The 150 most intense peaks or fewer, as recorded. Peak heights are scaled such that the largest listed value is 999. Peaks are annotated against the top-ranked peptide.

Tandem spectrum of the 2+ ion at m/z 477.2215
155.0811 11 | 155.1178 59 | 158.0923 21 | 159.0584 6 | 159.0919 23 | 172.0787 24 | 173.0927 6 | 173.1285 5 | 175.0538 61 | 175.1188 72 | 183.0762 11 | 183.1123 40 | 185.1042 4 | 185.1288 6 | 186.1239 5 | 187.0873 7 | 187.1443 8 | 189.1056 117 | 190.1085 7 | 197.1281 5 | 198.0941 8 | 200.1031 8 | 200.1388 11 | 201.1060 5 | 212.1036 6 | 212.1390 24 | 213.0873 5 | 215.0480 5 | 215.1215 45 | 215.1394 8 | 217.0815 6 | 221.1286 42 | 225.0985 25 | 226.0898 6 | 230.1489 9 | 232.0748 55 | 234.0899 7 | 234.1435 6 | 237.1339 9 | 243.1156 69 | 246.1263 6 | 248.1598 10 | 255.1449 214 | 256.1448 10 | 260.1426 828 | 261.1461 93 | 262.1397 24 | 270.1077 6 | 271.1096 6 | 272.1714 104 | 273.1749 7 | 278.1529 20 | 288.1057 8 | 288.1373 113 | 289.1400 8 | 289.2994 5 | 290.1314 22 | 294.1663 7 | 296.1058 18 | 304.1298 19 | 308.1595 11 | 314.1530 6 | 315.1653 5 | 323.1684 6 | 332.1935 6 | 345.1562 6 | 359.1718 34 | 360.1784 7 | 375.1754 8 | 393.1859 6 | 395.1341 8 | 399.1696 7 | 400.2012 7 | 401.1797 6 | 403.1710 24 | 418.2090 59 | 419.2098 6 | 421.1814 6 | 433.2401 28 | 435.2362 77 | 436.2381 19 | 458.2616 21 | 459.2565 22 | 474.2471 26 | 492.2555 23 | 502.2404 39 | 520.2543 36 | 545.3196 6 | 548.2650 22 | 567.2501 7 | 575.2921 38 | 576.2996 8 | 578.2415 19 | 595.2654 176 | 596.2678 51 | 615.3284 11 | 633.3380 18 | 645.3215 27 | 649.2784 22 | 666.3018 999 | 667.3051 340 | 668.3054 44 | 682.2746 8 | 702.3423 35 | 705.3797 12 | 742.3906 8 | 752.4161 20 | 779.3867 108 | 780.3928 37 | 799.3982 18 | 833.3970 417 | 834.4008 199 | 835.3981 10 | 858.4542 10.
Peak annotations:
- y1-NH3+, 158.0923
- y1+, 175.1188
- int IA, 185.1288
- int AC[+57.0215], 232.0748
- y2-NH3+, 255.1449
- a2+, 260.1426
- a2+ isotope, 261.1461
- y2+, 272.1714
- y2+ isotope, 273.1749
- b2+, 288.1373
- b2+ isotope, 289.1400
- int IAC[+57.0215], 345.1562
- b3+, 359.1718
- b3+ isotope, 360.1784
- y3-NH3+, 418.2090
- y3-NH3+ isotope, 419.2098
- y3+, 435.2362
- y3+ isotope, 436.2381
- y4-NH3+, 578.2415
- y4+, 595.2654
- y4+ isotope, 596.2678
- y5-NH3+, 649.2784
- y5+, 666.3018
- y5+ isotope, 667.3051
- y5+ 2nd isotope, 668.3054
- b5+, 682.2746
- y6+, 779.3867
- y6+ isotope, 780.3928
Best hit: C[+71.0371]IAC[+57.0215]YPR
P(correct): 0.90
Modifications: propionamide on C1 and carbamidomethylation on C4
Chemical formula: C40H64N12O11S2
Monoisotopic mass: 952.4259 Da
Intensity explained: 63%
Backbone bonds with an ion: 6 of 6
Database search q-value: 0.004
Neutral mass: 952.428 Da

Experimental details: The sample was sourced from Nitrospira marina Nb-295. Sample details: strain: Nb-295; material: cells. The proteins had been digested by trypsin. The mass spectrometer was Q Exactive.